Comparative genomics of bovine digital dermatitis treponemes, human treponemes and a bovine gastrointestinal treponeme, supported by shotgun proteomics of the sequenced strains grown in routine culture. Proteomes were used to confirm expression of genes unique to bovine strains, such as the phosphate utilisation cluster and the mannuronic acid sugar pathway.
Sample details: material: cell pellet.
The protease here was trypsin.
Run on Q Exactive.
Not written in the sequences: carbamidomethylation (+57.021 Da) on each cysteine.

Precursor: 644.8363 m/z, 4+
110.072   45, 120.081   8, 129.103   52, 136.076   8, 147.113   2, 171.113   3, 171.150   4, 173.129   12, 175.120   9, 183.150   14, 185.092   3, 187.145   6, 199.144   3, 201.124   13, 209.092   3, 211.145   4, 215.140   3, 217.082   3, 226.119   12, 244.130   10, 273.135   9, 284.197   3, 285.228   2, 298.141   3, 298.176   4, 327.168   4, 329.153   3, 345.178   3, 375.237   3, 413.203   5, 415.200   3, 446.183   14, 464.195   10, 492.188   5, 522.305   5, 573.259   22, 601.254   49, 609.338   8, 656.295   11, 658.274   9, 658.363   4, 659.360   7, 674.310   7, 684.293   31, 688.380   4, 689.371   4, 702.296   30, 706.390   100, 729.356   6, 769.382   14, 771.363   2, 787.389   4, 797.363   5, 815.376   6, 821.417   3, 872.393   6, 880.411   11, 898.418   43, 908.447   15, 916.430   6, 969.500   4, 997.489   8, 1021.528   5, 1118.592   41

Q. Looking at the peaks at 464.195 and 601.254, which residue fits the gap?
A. Subtraction gives 137.059, which matches the residue mass of histidine (H) (137.059).

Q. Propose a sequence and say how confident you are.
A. HYYHTLTVVTDKPISDPSFTVR [99%]

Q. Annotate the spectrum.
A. y_1 (175.120) | y_3 (375.237) | y_4 (522.305) | y_5 (609.338) | y_6 (706.390) | y_7 (821.417) | y_8 (908.447) | y_9 (1021.528) | y_10 (1118.592) | y_18³⁺ (659.360) | b_3 (464.195) | b_4 (601.254) | b_5 (702.296) | b_6 (815.376) | b_7 (916.430) | y_6-H2O (688.380) | y_6-NH3 (689.371) | b_3-H2O (446.183) | b_5-H2O (684.293) | b_7-H2O (898.418) | b_8-H2O (997.489) | a_2 (273.135) | a_4 (573.259) | a_5 (674.310) | a_6 (787.389) | internal VV-CO (171.150) | internal TV-CO (173.129) | internal PI-CO (183.150) | internal PS (185.092) | internal TL-CO (187.145) | internal VV (199.144) | internal TV (201.124) | internal PI (211.145) | internal TL (215.140) | internal TD (217.082) | internal DK (244.130) | internal PIS (298.176) | internal TDK-H2O (327.168) | internal TDK (345.178) | internal PISD (413.203) | imm(H) (110.072) | imm(F) (120.081) | imm(Y) (136.076)

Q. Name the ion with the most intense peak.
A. The m/z 706.390 peak is y_6, meaning the last 6 residues (PSFTVR), charge 1+.

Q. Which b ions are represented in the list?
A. b3, b4, b5, b6 and b7.